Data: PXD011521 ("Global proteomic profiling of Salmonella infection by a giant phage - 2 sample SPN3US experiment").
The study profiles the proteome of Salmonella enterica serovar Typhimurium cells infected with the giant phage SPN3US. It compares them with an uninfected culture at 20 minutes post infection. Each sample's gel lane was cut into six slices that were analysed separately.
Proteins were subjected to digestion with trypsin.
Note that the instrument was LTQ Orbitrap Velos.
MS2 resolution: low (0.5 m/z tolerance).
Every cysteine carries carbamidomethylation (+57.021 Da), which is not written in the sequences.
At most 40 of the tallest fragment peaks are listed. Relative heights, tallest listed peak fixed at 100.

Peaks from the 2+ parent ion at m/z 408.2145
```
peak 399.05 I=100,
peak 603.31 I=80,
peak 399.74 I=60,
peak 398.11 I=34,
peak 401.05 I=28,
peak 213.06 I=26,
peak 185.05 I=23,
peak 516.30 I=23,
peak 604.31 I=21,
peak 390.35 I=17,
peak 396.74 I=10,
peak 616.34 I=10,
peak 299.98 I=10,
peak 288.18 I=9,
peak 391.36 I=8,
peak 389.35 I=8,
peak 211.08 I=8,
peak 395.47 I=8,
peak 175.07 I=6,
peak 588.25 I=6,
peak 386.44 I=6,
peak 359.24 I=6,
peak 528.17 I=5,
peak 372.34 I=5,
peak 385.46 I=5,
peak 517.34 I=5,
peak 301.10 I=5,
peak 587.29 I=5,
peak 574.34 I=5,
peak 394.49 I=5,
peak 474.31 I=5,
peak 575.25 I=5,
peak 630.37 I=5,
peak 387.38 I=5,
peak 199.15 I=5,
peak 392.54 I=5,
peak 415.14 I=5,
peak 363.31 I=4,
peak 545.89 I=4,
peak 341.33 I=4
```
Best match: [Delta:H(2)C(2)]-DASDLLR
Confidence: 85%
Theoretical neutral mass: 814.4185 Da
Error: -4.9 ppm
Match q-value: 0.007
Stretches of unproven order: D1-A2
Fragment ions:
```
peak 399.05 I=100 p-H2O^2,
peak 603.31 I=80 y5,
peak 399.74 I=60 n/a,
peak 398.11 I=34 n/a,
peak 401.05 I=28 n/a,
peak 213.06 I=26 b2,
peak 185.05 I=23 a2,
peak 516.30 I=23 y4,
peak 604.31 I=21 y5 13C,
peak 390.35 I=17 n/a,
peak 396.74 I=10 n/a,
peak 616.34 I=10 n/a,
peak 299.98 I=10 b3,
peak 288.18 I=9 y2,
peak 391.36 I=8 n/a,
peak 389.35 I=8 n/a,
peak 211.08 I=8 n/a,
peak 395.47 I=8 n/a,
peak 175.07 I=6 y1,
peak 588.25 I=6 n/a,
peak 386.44 I=6 n/a,
peak 359.24 I=6 n/a,
peak 528.17 I=5 b5,
peak 372.34 I=5 n/a,
peak 385.46 I=5 n/a,
peak 517.34 I=5 y4 13C,
peak 301.10 I=5 n/a,
peak 587.29 I=5 n/a,
peak 574.34 I=5 n/a,
peak 394.49 I=5 n/a,
peak 474.31 I=5 n/a,
peak 575.25 I=5 n/a,
peak 630.37 I=5 n/a,
peak 387.38 I=5 n/a,
peak 199.15 I=5 n/a,
peak 392.54 I=5 n/a,
peak 415.14 I=5 b4,
peak 363.31 I=4 n/a,
peak 545.89 I=4 n/a,
peak 341.33 I=4 n/a
```